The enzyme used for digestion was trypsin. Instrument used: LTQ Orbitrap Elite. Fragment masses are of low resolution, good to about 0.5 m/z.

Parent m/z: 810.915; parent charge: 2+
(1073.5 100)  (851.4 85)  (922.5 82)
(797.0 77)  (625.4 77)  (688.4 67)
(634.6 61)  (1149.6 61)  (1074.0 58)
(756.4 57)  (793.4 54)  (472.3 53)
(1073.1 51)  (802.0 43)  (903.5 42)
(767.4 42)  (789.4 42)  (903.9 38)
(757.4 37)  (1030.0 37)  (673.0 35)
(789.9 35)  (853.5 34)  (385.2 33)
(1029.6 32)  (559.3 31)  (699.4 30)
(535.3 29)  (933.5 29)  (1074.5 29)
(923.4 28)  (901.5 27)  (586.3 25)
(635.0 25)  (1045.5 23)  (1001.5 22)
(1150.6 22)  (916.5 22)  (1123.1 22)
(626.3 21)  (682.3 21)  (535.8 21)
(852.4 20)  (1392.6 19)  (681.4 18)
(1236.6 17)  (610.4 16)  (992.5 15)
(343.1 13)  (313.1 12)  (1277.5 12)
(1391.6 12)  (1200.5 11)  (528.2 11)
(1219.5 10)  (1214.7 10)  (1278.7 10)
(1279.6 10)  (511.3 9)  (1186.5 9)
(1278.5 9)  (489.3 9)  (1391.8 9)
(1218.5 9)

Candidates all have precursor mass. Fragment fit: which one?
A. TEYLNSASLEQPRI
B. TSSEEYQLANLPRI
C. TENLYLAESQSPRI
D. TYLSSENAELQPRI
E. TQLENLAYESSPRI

The peptide is TQLENLAYESSPRI (E).

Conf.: high, 99%
Marked peaks: b3 343.1, y3 385.2, y4 or b4 472.3, y5 559.3, b5 586.3, b6-H2O 681.4, b6-NH3 682.3, y6 688.4, b6 699.4, prec-H2O++ 802.0, y7 851.4, y7 13C 852.4, b8-NH3 916.5, y8 922.5, y8 13C 923.4, b8 933.5, b9-NH3 1045.5, y10 1149.6, y10 13C 1150.6, b11-H2O 1218.5, b11-NH3 1219.5, b11 1236.6, y12 1391.8